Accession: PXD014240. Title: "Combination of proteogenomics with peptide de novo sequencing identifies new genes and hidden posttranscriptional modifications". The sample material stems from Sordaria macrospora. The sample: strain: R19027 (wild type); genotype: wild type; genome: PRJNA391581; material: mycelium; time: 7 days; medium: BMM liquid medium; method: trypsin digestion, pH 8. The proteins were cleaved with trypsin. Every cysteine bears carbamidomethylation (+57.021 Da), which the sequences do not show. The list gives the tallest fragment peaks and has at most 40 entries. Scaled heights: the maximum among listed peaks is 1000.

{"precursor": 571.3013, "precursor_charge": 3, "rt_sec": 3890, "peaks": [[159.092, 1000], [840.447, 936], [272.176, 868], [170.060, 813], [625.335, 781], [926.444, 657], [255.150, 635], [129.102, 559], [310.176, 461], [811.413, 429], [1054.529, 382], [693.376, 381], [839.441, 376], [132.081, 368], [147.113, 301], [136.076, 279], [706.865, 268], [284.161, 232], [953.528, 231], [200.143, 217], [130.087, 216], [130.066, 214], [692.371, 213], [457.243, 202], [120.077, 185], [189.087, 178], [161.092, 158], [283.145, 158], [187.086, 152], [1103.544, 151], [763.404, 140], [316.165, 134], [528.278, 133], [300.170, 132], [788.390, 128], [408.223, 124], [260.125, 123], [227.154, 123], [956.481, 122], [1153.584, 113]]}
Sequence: WLTGTVKDWPAFYK
Estimated confidence: 99%
Modifications: none; Formula: C85H118N18O20; Error: +3.0 ppm; Cleavages seen: 11 of 13; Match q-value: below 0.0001; Precursor neutral mass: 1710.882 Da; Residues the ladder does not order: T3-T5
Fragment matches:
  147.11 y1
  310.18 y2
  457.24 y3
  528.28 y4
  625.34 y5
  811.41 y6
  926.44 y7
  1054.53 y8
  1153.58 y9
  706.87 y12²⁺
  763.40 y13²⁺
  300.17 b2
  129.10 y1-H2O
  130.09 y1-NH3
  272.18 a2
  260.13 int TGT
  316.17 int PAF
  136.08 imm Y
  159.09 imm W